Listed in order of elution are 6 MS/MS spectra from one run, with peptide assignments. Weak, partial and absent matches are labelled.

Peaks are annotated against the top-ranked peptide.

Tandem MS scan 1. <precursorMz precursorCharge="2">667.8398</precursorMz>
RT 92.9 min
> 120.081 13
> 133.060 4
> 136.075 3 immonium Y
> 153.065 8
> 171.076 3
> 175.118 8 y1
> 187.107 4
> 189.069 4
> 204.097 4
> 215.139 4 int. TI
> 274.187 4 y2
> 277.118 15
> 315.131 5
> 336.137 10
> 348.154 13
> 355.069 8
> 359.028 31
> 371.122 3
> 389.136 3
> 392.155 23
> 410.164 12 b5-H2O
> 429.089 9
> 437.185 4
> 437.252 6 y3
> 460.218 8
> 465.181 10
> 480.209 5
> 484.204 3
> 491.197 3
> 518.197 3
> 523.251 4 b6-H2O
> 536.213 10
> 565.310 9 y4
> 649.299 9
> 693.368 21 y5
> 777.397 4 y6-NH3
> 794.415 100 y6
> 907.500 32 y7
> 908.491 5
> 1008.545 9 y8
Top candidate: [-17.0265]-QGASTITQQYVR, 99%
Molecular formula: C57H91N17O20 | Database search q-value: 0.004

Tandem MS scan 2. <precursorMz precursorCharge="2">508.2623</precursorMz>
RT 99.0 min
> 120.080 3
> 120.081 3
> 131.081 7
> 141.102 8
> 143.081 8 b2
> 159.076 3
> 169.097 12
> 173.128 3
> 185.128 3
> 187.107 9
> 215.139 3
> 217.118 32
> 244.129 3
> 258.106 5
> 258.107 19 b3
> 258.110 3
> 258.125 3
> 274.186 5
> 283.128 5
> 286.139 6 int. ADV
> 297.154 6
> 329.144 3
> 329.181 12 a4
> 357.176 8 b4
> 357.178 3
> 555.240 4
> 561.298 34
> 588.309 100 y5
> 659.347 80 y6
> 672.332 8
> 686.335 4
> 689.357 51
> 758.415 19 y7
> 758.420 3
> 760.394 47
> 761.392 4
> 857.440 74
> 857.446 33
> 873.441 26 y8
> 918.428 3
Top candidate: AADVAPTNTR, 80%

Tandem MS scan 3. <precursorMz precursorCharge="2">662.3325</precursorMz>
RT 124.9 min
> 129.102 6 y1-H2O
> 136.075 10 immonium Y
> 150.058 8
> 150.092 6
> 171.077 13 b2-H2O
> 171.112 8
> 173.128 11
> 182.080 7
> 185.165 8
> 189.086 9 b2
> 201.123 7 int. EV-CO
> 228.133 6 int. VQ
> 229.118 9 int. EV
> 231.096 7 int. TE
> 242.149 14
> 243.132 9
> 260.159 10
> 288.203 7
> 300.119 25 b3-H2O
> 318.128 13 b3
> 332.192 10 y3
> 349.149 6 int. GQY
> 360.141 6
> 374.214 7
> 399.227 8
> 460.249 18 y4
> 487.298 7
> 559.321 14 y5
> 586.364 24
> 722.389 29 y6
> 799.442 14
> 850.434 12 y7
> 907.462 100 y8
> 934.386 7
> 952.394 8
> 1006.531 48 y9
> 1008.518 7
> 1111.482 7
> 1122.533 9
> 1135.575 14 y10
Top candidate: STEVGQYVQANK, 99%
Molecular formula: C56H90N16O21 | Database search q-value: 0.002

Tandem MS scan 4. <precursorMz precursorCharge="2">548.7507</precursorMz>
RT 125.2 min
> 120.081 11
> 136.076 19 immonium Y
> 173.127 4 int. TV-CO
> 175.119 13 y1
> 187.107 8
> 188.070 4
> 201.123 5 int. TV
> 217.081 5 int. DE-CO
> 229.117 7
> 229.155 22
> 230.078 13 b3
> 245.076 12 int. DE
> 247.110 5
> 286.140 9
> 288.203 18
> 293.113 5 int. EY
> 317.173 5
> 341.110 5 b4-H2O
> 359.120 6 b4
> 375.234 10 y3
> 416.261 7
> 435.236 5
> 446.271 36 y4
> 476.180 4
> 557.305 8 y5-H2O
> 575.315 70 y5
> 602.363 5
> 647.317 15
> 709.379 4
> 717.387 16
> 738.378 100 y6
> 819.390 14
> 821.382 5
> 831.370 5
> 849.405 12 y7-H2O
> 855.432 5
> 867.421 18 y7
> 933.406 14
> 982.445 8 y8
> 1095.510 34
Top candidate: GGDEYEATVR, 99%
Molecular formula: C45H69N13O19 | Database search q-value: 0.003

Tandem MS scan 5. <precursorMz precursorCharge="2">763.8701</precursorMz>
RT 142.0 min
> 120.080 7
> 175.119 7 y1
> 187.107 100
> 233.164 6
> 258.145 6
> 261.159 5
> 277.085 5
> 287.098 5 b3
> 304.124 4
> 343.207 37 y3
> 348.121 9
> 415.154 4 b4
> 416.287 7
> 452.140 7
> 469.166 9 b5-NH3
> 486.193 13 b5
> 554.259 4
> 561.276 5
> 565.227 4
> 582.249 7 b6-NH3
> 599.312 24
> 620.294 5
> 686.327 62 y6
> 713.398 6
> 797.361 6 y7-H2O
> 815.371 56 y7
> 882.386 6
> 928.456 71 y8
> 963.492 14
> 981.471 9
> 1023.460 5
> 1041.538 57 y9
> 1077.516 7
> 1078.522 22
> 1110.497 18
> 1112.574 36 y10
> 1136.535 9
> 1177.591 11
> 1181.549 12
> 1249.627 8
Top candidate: DGNQALIEPMDPAR, 99%
Molecular formula: C63H103N19O23S | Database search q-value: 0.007 | Organism: Schaalia odontolytica

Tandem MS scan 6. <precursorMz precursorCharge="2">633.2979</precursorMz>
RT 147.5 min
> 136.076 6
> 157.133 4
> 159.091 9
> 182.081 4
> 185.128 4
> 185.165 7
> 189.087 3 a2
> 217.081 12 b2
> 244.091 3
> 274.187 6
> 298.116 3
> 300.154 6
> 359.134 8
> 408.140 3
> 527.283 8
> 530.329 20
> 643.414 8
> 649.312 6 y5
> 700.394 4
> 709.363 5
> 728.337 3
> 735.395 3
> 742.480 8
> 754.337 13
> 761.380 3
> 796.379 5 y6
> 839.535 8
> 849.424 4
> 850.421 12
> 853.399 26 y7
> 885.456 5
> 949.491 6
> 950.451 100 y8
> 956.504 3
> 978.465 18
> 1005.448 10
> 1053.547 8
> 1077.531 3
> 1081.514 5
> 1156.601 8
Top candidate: SEVPGFQMSQR, 70%

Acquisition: Biological source: Schaalia odontolytica. The study asks how association with the ultrasmall epibiont Saccharibacteria (TM7) changes its host bacterium Schaalia odontolytica XH001 and its ability to induce periodontal inflammation. Cell wall proteomes of XH001 cultures with and without the TM7 epibiont (5 biological replicates each) were compared by nanoLC-MS/MS. Conditions of this sample: material: cell wall; medium: brain heart infusion (BHI) broth; time: 24 h growth; extract: mutanolysin-released cell wall proteins. For digestion, trypsin was used. Instrument of acquisition: Orbitrap Fusion.